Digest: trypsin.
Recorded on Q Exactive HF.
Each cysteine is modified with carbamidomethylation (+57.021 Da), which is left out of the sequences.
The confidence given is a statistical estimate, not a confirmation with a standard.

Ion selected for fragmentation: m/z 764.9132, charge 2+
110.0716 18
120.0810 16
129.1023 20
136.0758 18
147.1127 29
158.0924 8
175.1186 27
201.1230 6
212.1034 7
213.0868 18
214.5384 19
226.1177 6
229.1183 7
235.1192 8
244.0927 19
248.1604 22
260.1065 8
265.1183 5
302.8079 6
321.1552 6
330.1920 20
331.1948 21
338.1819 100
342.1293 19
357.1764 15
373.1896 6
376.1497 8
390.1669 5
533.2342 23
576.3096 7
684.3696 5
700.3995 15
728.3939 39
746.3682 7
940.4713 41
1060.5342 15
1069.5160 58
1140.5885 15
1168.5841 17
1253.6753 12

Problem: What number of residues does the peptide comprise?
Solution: 13 residues in total.

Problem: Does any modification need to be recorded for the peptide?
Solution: None.

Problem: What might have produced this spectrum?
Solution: RVEETLPDEVLTK
Conf.: secure

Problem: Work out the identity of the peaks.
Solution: 1069.52: b9; 940.47: b8; 728.39: b6; 147.11: y1; 248.16: y2; 129.10: y1-H2O; 342.13: int(PDE); 1168.58: b10; 1140.59: a10; 700.40: a6

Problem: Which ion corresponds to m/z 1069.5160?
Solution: Peak m/z 1069.5160 -> b9: the first 9 residues (RVEETLPDE), charge 1+.

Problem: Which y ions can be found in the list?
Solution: y1 and y2.

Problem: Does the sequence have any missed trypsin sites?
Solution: After R1; 1 in total.